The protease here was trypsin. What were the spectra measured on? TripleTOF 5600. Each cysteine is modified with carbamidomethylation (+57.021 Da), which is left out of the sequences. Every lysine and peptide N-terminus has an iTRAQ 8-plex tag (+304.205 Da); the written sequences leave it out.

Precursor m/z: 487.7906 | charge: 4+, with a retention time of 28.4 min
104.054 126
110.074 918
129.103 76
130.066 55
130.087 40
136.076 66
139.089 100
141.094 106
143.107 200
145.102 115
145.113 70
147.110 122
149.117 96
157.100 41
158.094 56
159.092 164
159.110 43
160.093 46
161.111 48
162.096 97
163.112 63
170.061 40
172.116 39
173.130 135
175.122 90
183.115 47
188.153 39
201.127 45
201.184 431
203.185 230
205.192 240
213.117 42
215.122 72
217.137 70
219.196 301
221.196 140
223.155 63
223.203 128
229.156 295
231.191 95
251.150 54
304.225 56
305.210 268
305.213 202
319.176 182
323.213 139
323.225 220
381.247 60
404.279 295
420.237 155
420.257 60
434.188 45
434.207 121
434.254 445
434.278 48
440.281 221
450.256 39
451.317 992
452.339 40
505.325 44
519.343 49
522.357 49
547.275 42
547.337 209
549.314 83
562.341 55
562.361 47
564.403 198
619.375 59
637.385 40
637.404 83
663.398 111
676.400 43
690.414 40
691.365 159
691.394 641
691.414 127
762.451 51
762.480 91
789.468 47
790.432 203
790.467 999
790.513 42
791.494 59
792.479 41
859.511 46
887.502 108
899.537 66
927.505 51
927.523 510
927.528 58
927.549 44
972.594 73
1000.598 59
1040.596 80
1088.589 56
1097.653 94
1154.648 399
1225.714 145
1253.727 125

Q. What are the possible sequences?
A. VTGEVHIGGVMLK [0.99]

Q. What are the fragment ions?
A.
mz,ion
104.05,imm M
110.07,imm H
305.21,cleaved tag
404.28,b1
451.32,y1
505.33,b2
549.31,b8++
562.34,b3
564.40,y2
663.40,a4
691.39,b4
790.47,b5
927.52,b6
1040.60,b7
1154.65,b9
1225.71,a10
1253.73,b10

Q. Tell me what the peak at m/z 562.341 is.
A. m/z 562.341 is assigned as b3, that is, the first 3 residues (VTG), charge 1+.

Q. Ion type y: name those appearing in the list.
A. y1 and y2.

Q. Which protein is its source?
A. PH domain-containing protein (FERMT2, A0ABI7WSG6), residues 35 to 47.